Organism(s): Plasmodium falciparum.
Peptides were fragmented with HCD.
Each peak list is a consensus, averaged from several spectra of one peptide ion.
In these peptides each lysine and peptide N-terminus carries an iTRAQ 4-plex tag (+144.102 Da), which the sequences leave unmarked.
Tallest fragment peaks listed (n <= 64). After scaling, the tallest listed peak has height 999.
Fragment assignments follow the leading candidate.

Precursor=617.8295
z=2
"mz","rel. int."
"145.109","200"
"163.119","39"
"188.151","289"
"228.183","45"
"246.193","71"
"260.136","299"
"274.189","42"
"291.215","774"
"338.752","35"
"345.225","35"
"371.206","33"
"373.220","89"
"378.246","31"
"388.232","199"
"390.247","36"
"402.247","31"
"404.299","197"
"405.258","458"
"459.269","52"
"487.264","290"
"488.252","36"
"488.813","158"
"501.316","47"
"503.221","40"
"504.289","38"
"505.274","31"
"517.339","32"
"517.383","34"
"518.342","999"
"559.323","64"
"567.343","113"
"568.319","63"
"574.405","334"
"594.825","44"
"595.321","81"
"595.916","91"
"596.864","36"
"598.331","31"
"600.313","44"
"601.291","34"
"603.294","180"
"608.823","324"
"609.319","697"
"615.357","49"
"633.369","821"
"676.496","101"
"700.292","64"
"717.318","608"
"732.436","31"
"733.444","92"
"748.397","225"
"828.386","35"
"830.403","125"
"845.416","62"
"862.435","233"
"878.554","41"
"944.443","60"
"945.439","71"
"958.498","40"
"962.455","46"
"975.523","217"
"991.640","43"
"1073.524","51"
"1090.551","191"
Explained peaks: {"y1": 291.215, "y2": 405.258, "y3": 518.342, "y4": 633.369, "y5": 748.397, "y6": 862.435, "y7": 975.523, "b1": 260.136, "b2": 373.220, "b3": 487.264, "b5": 717.318, "b6": 830.403, "b7": 944.443, "y1-17": 274.189, "y2-17": 388.232, "y3-17": 501.316, "y4-18": 615.357, "y6-17": 845.416, "y7-17": 958.498, "b5-17": 700.292, "a2": 345.225, "a3": 459.269, "p-18(2+)": 608.823, "p-17(2+)": 609.319, "intact tag": 145.109, "b7 iso1": 945.439}
Sequence: DLNDDLNK, 0.99
Modifications: only the fixed ones
Elemental formula: C46[13C]6H87N13[15N]2O19
Calculated mass: 1233.6445 Da
Bond coverage: 7 of 7